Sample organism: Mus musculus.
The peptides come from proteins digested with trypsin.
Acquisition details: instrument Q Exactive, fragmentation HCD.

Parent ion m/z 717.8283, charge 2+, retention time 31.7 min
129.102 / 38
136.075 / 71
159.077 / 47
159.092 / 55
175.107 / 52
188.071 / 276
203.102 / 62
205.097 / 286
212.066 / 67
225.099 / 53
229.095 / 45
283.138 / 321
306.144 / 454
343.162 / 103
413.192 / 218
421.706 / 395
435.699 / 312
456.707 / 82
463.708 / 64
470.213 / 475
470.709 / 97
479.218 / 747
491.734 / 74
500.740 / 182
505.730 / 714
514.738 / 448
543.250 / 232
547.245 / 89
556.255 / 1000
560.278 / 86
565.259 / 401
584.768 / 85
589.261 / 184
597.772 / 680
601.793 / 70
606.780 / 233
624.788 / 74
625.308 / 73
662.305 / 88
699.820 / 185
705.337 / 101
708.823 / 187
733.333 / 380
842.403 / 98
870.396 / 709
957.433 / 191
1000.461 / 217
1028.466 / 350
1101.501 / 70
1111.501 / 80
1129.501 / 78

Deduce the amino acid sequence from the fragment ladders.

With m/z 717.8283 and charge 2+, the precursor has a neutral mass of 1433.642 Da.

From the C-terminus, the y series, with water plus one proton (19.018) as its origin:
y1 205.097: +186.079 = W
y2 306.144: +101.047 = T
y? 565.259: +259.115 = a gap consistent with C(+57.02) + V, or M + Q
Subtract the last y ion from the whole peptide (MH+): 869.39 = residues left unassigned

Stepping through the b ions from the N-terminus, beginning from a proton (1.007):
b2 229.095: +228.088 = a gap consistent with M + P, or N + N
b? 662.305: +433.210 = residues left unassigned
b? 733.333: +71.028 = A
b? 870.396: +137.063 = H
b? 957.433: +87.037 = S
b? 1028.466: +71.033 = A
b? 1129.501: +101.035 = T
Interval from the last b ion to the full peptide (MH+ less H2O): 287.14 = a gap consistent with M + R, or T + W

What the steps support is {228.088}{433.210}AHSATTW; they leave the rest open.

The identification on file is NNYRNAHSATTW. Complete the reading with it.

228.088: NN, 228.086 by calculation
433.210: YRN, 433.207 by calculation
Calculated mass 1433.644 Da; observed 1433.642 Da.

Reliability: 0.99
Fragment annotation:
556.26 → b10-H2O++
479.22 → b8++
505.73 → b9-H2O++
870.40 → b7
470.21 → b8-H2O++
306.14 → y2
514.74 → b9++
565.26 → y5
733.33 → b6
1028.47 → b9
435.70 → b7++
205.10 → y1
606.78 → b11-H2O++
957.43 → b8
708.82 → p-H2O++
842.40 → a7
470.71 → b8-NH3++
547.25 → y5-H2O
662.31 → b5
1111.50 → b10-H2O
1129.50 → b10
136.08 → immonium Y
212.07 → b2-NH3
203.10 → TT internal
159.09 → immonium W
225.10 → HS internal
175.11 → TT-CO internal
159.08 → SA internal
229.10 → b2